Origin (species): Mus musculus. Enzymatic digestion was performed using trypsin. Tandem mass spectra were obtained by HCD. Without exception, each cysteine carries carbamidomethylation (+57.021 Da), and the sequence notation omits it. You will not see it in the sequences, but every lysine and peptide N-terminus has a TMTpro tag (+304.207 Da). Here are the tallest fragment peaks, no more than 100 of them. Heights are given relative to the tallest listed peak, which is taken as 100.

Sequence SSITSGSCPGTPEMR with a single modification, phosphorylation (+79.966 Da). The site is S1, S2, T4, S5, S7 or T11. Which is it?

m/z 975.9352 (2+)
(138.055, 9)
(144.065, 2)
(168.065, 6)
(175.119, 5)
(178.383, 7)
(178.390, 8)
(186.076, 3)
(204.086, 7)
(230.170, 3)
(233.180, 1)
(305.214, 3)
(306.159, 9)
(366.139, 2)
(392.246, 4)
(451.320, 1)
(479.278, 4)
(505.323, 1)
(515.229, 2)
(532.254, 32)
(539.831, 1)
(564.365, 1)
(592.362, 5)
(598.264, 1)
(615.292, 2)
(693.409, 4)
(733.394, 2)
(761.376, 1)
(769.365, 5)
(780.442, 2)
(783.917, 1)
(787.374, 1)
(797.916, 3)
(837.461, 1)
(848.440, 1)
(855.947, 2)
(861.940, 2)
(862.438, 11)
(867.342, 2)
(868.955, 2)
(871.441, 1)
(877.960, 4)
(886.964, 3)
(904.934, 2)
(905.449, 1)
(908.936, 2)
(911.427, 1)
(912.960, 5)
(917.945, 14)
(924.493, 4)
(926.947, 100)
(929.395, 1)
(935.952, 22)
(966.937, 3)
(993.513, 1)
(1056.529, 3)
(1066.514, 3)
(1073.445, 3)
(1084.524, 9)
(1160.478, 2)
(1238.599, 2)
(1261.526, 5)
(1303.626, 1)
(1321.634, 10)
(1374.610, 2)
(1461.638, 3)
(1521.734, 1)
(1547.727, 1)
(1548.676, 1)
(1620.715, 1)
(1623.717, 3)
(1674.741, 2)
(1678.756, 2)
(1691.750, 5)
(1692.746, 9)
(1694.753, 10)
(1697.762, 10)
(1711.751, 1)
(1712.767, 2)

With the modification at T11, the peptide reads SSITSGSCPGT(+79.97)PEMR. The site that agrees with y7 at 867.342, b7 at 924.493 and b8 at 1084.524 is T11 and not S7. Looking at y7 at 867.342, b7 at 924.493 and b8 at 1084.524, the match is with T11, not with S5. The evidence from b4 at 693.409, b7 at 924.493 and b8 at 1084.524 fits T11 and not T4.

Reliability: 0.99
Annotation:
y1 175.12
whole tag 305.21
y2 306.16
b1 392.25
b2 479.28
y4-NH3 515.23
y4 532.25
a3 564.37
b3 592.36
y5-H3PO4 615.29
b4 693.41
y7-H3PO4 769.37
b5 780.44
b6 837.46
y7 867.34
b7 924.49
p-H3PO4^2+ 926.95
y8-H3PO4 929.40
p-H2O^2+ 966.94
a8 1056.53
b8-H2O 1066.51
y10-H3PO4 1073.45
b8 1084.52
y11-H3PO4 1160.48
b10 1238.60
y12-H3PO4 1261.53
b11-H3PO4 1321.63
y13-H3PO4 1374.61
y14-H3PO4 1461.64
b13-H3PO4 1547.73
b14-H3PO4 1678.76